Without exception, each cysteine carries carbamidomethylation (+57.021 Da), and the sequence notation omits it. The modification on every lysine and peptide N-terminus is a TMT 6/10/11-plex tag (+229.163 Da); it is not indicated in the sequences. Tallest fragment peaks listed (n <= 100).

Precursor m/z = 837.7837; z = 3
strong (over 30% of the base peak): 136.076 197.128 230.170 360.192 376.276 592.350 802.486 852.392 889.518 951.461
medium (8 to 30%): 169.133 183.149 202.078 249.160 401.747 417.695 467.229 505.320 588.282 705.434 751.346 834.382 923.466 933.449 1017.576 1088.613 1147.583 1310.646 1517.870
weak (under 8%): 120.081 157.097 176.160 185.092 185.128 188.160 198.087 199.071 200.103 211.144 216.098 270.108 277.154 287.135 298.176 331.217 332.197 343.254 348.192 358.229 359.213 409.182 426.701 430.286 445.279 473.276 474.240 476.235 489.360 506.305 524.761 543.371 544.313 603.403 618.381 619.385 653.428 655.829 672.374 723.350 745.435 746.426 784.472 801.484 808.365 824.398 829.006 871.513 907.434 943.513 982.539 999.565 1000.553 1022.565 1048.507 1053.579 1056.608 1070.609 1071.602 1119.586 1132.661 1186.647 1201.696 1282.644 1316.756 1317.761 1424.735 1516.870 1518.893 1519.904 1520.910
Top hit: EN[Deamidated]NYTVPVYIAQSPISEK
Chance of being right: 0.95
Monoisotopic mass: 2510.3310 Da; Bonds covered: 17 of 17
Annotation: y1 at 376.276; y2 at 505.320; y3 at 592.350; y4 at 705.434; y5 at 802.486; y5++ at 401.747; y6 at 889.518; y7 at 1017.576; y8 at 1088.613; y9 at 1201.696; b1 at 359.213; b2 at 474.240; b3 at 588.282; b4 at 751.346; b5 at 852.392; b6 at 951.461; b7 at 1048.507; b8 at 1147.583; b9 at 1310.646; y5-H2O at 784.472; y6-H2O at 871.513; y7-H2O at 999.565; y7-NH3 at 1000.553; y8-H2O at 1070.609; b5-H2O at 834.382; b6-H2O at 933.449; a1 at 331.217; a4 at 723.350; a5 at 824.398; a6 at 923.466; a8 at 1119.586; a9 at 1282.644; SP-CO internal at 157.097; VP-CO internal at 169.133; PI-CO internal at 183.149; SP internal at 185.092; IA internal at 185.128; VP internal at 197.128; QS-H2O internal at 198.087; AQ internal at 200.103; PI internal at 211.144; QS internal at 216.098; YI-CO internal at 249.160; YI internal at 277.154; AQS internal at 287.135; TVP internal at 298.176; YIA internal at 348.192; PVY internal at 360.192; PVYI internal at 473.276; PVYIA internal at 544.313; PVYIAQ internal at 672.374; Imm-Y at 136.076; tag ion at 230.170

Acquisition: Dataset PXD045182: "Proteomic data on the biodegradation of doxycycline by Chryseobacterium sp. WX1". Organism: Chryseobacterium sp. P567. Protein digestion was performed with trypsin. Note that the data were acquired on Orbitrap Exploris 480 with HCD fragmentation.